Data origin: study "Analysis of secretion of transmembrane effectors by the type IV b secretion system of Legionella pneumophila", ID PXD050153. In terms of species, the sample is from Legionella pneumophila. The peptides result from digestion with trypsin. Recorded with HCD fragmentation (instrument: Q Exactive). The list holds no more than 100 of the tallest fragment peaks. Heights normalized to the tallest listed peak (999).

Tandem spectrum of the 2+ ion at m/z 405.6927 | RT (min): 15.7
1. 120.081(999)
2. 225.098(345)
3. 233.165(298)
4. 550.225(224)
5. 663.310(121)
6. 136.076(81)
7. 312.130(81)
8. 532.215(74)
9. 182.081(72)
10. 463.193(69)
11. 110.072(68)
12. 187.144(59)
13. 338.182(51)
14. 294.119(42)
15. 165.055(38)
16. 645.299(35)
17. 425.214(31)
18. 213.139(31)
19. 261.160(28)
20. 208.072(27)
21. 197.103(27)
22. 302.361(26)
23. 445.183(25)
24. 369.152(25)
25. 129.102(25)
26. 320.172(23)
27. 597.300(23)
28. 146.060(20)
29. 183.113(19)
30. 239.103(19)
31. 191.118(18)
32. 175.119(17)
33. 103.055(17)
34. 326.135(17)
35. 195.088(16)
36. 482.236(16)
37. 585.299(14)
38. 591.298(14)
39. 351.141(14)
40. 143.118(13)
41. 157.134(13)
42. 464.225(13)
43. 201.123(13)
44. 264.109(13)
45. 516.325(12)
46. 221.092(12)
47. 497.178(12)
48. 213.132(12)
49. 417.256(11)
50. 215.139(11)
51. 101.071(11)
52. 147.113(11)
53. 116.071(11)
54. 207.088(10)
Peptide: FLSHSGY (confidence 99%)
Modified residues: none; Chemical formula: C38H51N9O11; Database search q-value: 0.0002; Specificity: one end was not made by the enzyme; Order taken from the database: none
Fragment matches:
ion	m/z
immonium H	110.072
immonium F	120.081
immonium Y	136.076
y(1)	182.081
int. LS-H2O	183.113
int. SH-CO	197.103
int. LS	201.123
int. SH-H2O	207.088
y(2)-H2O	221.092
int. SH	225.098
a(2)	233.165
y(2)	239.103
b(2)	261.160
int. SHS-H2O	294.119
int. SHS	312.130
int. LSH-H2O	320.172
y(3)	326.135
int. LSH	338.182
int. SHSG	369.152
int. LSHS	425.214
y(4)-H2O	445.183
y(4)	463.193
y(5)-H2O	532.215
y(5)	550.225
y(6)-H2O	645.299
y(6)	663.310